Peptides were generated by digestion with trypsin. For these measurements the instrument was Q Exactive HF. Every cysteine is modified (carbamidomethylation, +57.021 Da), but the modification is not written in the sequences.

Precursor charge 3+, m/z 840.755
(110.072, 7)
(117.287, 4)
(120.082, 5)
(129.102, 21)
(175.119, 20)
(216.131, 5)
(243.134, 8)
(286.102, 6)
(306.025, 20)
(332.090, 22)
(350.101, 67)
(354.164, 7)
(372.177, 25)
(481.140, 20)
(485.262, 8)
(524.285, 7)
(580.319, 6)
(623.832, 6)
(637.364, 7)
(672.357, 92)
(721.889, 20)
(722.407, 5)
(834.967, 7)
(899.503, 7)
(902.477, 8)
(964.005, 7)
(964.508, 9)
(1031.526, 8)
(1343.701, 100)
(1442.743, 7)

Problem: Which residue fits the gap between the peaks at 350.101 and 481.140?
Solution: The two peaks differ by 131.039; this matches methionine (M), residue mass 131.040.

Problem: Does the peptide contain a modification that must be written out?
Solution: Yes - oxidation on M3.

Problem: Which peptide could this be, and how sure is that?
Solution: DSM[Oxidation]MIEELLVPSKEQHLTFTR
P(correct): 0.98

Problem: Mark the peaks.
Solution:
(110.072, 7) immonium H
(117.287, 4) unknown
(120.082, 5) immonium F
(129.102, 21) unknown
(175.119, 20) y_1
(216.131, 5) internal SK
(243.134, 8) internal IE
(286.102, 6) b_3-CH4SO
(306.025, 20) unknown
(332.090, 22) b_3-H2O
(350.101, 67) b_3
(354.164, 7) internal IEE-H2O
(372.177, 25) internal IEE
(481.140, 20) b_4
(485.262, 8) internal IEEL
(524.285, 7) y_4
(580.319, 6) y_9++
(623.832, 6) y_10++
(637.364, 7) y_5
(672.357, 92) y_11++
(721.889, 20) y_12++
(722.407, 5) unknown
(834.967, 7) y_14++
(899.503, 7) y_15++
(902.477, 8) y_7
(964.005, 7) y_16++
(964.508, 9) y_16++ isotope
(1031.526, 8) y_8
(1343.701, 100) y_11
(1442.743, 7) unknown